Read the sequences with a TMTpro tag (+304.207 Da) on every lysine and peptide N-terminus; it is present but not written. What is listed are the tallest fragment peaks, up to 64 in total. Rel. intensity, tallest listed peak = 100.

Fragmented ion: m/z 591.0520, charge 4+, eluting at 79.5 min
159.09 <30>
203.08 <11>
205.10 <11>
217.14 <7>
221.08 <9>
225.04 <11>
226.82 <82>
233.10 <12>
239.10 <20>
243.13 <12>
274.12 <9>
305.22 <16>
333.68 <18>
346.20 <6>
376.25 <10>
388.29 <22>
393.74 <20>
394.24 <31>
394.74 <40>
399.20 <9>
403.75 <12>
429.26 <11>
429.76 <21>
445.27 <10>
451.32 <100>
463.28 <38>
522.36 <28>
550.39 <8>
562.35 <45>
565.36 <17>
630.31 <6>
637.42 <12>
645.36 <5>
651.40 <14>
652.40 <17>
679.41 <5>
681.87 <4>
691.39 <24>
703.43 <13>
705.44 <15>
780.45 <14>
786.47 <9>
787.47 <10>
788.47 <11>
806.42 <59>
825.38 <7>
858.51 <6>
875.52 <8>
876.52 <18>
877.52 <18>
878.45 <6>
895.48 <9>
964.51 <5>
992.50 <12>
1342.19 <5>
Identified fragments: [(159.09, "Imm-W"), (305.22, "intact tag"), (376.25, "b1"), (445.27, "b2-H2O"), (451.32, "y1"), (463.28, "b2"), (562.35, "b3"), (565.36, "y2"), (679.41, "y3"), (691.39, "b4"), (780.45, "y4"), (806.42, "b5"), (878.45, "y5-NH3"), (895.48, "y5"), (992.50, "b6")]
Match: ASVEDWETMIDTNNK
Estimated confidence: 99%
Modified residues: only the fixed ones; Calculated monoisotopic mass: 2360.1815 Da; Error: -1.1 ppm; Cleavages seen: 11 of 14; Observed mass: 2360.179 Da; Residues the ladder does not order: E7-I10

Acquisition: Digestion was done with trypsin. MS used: Orbitrap Fusion Lumos.